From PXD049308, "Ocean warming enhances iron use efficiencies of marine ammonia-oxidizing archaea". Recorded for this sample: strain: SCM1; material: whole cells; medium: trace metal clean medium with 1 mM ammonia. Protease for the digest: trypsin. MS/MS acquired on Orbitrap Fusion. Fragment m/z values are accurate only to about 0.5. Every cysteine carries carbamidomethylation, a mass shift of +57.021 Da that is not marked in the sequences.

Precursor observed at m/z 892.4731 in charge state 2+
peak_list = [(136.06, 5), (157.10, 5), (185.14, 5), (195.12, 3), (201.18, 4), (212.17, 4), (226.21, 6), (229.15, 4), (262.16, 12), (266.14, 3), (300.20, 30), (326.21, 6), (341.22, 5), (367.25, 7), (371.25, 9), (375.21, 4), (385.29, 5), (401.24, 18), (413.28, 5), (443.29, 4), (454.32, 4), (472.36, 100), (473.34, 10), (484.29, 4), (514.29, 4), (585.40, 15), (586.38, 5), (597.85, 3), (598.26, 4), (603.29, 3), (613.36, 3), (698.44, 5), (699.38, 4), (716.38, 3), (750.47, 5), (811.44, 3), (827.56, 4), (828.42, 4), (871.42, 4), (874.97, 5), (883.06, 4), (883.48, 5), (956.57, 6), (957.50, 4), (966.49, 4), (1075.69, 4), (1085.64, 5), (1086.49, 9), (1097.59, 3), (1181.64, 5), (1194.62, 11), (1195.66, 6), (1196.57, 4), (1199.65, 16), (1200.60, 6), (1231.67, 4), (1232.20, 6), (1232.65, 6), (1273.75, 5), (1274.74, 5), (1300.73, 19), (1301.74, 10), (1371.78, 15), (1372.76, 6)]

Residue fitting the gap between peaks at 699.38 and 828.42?
Subtraction gives 129.04, which matches the residue mass of glutamate (E) (129.04).

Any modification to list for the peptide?
No reportable modification.

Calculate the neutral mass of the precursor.
The m/z less the proton mass (1.00728), all multiplied by 2, is 1782.932 Da.

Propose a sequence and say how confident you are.
1) ALDLATNEEEIIPIDK	very high, 99%

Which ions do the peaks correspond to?
a2 = 157.10, b2 = 185.14, y2 = 262.16, b3 = 300.20, y3 = 375.21, a4 = 385.29, b4 = 413.28, y4-H2O = 454.32, y4 = 472.36, y4 13C = 473.34, b5 = 484.29, y5 or b6 = 585.40, y6 = 698.44, b7 = 699.38, b8-NH3 = 811.44, y7 = 827.56, b8 = 828.42, precursor-H2O++ = 883.48, y8 = 956.57, b9 = 957.50, y9 = 1085.64, b10 = 1086.49, y10 or b11 = 1199.65, y11 = 1300.73, y11 13C = 1301.74, y12 = 1371.78, y12 13C = 1372.76

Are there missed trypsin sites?
None.

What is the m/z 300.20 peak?
You are looking at b3 at m/z 300.20, which corresponds to the first 3 residues (ALD), charge 1+.

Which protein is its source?
Metal dependent phosphohydrolase (Nmar_1210, A9A5V1), residues 251 to 266.